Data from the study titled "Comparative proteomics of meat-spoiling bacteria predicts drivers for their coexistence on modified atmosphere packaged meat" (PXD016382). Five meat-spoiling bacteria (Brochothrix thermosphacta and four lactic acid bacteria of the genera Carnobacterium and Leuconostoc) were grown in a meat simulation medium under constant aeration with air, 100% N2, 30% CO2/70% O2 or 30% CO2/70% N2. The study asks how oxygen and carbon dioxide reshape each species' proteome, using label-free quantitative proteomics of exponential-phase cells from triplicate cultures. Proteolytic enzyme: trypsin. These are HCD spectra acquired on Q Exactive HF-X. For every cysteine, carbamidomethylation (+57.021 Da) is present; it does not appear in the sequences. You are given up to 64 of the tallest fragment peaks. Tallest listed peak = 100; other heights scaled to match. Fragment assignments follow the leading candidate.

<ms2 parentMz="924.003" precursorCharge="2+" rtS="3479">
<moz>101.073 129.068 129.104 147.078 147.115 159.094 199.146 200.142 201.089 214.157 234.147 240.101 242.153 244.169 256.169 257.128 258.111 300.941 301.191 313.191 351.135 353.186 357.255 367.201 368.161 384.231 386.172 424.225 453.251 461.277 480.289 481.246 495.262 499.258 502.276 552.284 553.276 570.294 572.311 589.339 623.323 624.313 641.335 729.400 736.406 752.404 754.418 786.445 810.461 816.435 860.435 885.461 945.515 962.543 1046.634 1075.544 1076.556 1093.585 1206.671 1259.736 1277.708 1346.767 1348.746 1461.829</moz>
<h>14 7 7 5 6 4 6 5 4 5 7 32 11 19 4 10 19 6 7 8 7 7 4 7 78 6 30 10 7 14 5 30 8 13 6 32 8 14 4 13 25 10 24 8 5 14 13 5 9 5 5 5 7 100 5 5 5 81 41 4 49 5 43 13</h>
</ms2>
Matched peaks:
m/z 962.543: y8
m/z 1093.585: y9
m/z 368.161: b3-18
m/z 1277.708: y11
m/z 1348.746: y12
m/z 1206.671: y10
m/z 552.284: b5-18
m/z 240.101: b2-18
m/z 386.172: b3
m/z 481.246: b4-18
m/z 623.323: b6-18
m/z 641.335: b6
m/z 258.111: b2
m/z 570.294: b5
m/z 752.404: y6
m/z 101.073: immonium Q
m/z 461.277: y4
m/z 1461.829: y13
m/z 754.418: b7
m/z 589.339: y5
m/z 499.258: b4
m/z 242.153: QL internal
m/z 257.128: QQ internal
m/z 313.191: QLA internal
m/z 729.400: PLYQNL internal
m/z 234.147: y2
m/z 129.104: y1-18
m/z 945.515: y8-17
m/z 147.115: y1
m/z 502.276: PLYQ internal
m/z 384.231: QLAA internal
m/z 885.461: b8
m/z 736.406: b7-18
m/z 214.157: QL-28 internal
m/z 1076.556: y9-17
m/z 786.445: y14-18^2
m/z 572.311: y5-17
m/z 256.169: LAA internal
Match: EQQLAAIMPLYQNLSK
ID confidence: 0.99
Chemical formula: C82H135N21O25S
Matched intensity: 82%
Backbone bonds with an ion: 12 of 15
Protein match: Nitroreductase family protein (RAK27_07095, A0AAW9K3Z7)